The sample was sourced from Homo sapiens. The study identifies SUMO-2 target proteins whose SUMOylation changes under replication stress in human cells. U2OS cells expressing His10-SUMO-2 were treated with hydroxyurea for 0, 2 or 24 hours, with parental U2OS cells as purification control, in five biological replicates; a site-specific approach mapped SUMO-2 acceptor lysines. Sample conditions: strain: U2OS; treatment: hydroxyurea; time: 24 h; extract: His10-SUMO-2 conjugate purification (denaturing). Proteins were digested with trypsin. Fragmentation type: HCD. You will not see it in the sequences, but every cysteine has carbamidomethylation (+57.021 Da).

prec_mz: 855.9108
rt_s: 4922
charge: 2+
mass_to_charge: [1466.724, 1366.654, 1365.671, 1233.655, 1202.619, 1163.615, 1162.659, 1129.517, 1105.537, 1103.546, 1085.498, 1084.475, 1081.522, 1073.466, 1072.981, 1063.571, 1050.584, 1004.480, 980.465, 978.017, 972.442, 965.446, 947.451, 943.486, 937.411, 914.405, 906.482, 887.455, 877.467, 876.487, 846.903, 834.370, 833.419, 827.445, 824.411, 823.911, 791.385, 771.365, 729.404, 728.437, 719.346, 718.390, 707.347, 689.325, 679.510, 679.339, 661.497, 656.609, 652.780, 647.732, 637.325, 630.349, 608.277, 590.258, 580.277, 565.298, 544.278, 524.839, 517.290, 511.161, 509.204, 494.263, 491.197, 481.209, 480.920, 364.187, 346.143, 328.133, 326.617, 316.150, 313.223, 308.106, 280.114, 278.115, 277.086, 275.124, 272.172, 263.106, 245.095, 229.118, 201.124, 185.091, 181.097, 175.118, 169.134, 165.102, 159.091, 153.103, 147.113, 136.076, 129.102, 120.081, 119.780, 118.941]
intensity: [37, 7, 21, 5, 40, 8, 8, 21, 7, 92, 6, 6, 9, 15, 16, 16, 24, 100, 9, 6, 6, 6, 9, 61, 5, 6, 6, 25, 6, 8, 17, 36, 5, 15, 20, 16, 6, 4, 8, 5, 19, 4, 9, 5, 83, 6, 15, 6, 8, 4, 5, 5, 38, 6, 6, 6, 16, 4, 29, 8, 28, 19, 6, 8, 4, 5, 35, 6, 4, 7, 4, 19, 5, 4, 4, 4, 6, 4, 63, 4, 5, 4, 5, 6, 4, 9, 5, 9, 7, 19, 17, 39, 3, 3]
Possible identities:
* PM(ox)TYVVGIDSDGWVR: confident, 99%
Mods: oxidation on M2
Elemental formula: C76H115N19O24S
Calculated monoisotopic mass: 1709.8083 Da
Precursor mass error: -0.7 ppm
Bond coverage: 10 of 14
Species: Homo sapiens
Observed mass: 1709.807 Da
Peak identities: 175.118 is y1; 517.290 is y4; 719.346 is y6; 834.370 is y7; 947.451 is y8; 1004.480 is y9; 1103.546 is y10; 1202.619 is y11; 1365.671 is y12; 1466.724 is y13; 245.095 is b2; 346.143 is b3; 509.204 is b4; 608.277 is b5; 707.347 is b6; 181.097 is b2-CH4SO; 328.133 is b3-H2O; 491.197 is b4-H2O; 544.278 is b5-CH4SO; 590.258 is b5-H2O; 689.325 is b6-H2O; 481.209 is a4; 580.277 is a5; 823.911 is precursor-CH4SO^2; 846.903 is precursor-H2O^2; 201.124 is internal-ID-CO; 229.118 is internal-ID; 316.150 is internal-IDS; 364.187 is internal-TYV; 136.076 is imm. Y; 159.091 is imm. W; 824.411 is precursor-CH4SO^2 13C